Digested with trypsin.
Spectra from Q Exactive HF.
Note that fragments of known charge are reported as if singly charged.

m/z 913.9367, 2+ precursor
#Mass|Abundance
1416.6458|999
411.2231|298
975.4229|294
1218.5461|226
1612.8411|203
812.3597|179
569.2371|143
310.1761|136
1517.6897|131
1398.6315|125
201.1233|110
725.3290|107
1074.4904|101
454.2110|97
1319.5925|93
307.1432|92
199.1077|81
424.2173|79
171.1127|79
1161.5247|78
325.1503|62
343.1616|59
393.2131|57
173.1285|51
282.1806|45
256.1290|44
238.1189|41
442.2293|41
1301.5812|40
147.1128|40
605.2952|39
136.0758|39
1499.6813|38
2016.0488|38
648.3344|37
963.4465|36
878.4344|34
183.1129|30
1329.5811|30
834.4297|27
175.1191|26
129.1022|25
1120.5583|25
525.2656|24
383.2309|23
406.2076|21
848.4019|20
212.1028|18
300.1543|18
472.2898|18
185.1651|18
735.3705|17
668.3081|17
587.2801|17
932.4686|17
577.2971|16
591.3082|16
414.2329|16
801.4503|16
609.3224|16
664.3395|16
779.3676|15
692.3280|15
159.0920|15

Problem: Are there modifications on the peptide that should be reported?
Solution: Yes. Present: cyclisation to pyroglutamate on the N-terminus and carbamidomethylation on C16.

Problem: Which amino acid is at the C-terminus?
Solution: It is lysine (K).

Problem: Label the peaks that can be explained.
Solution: y1 +K (147.1128), y2 +C(+57.02) (307.1432), y3 +F (454.2110), y4 +D (569.2371), y5 +V (668.3081), y6 +G (725.3290), y7 +S (812.3597), y8 +Y (975.4229), y9 +V (1074.4904), y10 +S (1161.5247), y11 +G (1218.5461), y12 +T (1319.5925), y13 +P (1416.6458), y14 +T (1517.6897), b3 +(-17.03)-QVV (310.1761), b4 +T (411.2231), b6 +PT (609.3224), y1-H2O (129.1022), y12-H2O (1301.5812), y13-H2O (1398.6315), y14-H2O (1499.6813), b4-H2O (393.2131), b6-H2O (591.3082), b7-H2O (648.3344), b8-H2O (735.3705), b9-H2O (834.4297), a2 (183.1129), a3 (282.1806), a4 (383.2309), internal TP-CO (171.1127), internal VT-CO (173.1285), internal TP (199.1077), internal VT (201.1233), internal PTG-H2O (238.1189), internal PTG (256.1290), internal TPT (300.1543), internal PTGS (343.1616), internal PTGSV (442.2293), internal PTGSVY (605.2952), imm Y (136.0758)

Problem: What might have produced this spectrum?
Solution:
  (-17.03)-QVVTPTGSVYSGVDFC(+57.02)K (prob. 0.99)

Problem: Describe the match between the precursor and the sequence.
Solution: With a calculated m/z of 913.9351, the error comes to +1.7 ppm.

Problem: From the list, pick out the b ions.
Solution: b3, b4 and b6.